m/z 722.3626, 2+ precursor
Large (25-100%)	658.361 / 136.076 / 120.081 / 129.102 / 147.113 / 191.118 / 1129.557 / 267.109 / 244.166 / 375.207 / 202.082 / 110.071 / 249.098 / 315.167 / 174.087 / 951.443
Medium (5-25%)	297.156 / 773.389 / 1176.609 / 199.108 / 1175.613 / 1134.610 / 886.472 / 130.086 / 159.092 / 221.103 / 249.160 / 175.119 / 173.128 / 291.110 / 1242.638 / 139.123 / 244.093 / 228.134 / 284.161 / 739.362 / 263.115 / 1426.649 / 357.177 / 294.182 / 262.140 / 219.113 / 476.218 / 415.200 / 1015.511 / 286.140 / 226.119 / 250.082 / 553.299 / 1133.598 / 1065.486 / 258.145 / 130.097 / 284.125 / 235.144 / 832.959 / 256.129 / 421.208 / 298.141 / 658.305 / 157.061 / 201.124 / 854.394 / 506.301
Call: NSLNELDPSVMPK
Estimated probability: 0.99
Precursor mass error: +2.2 ppm
Matched intensity: 41%
Bond coverage: 9 of 12
Observed mass: 1442.711 Da
Peak annotations: y_6 at 658.361 | y_1-H2O at 129.102 | y_1 at 147.113 | y_10 at 1129.557 | y_2 at 244.166 | y_3 at 375.207 | b_2 at 202.082 | b_3 at 315.167 | a_2 at 174.087 | b_3-H2O at 297.156 | y_7 at 773.389 | y_8 at 886.472 | y_1-NH3 at 130.086 | y_11 at 1242.638 | int PSV at 284.161 | int LNE at 357.177 | int PSVM at 415.200 | y_9 at 1015.511 | b_3-NH3 at 298.141

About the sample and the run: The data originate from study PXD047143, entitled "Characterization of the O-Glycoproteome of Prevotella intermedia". Taxonomy: Prevotella intermedia ATCC 25611 = DSM 20706. Sample conditions: strain: ATCC 25611. The peptides result from digestion with trypsin. The instrument used was Orbitrap Fusion Lumos.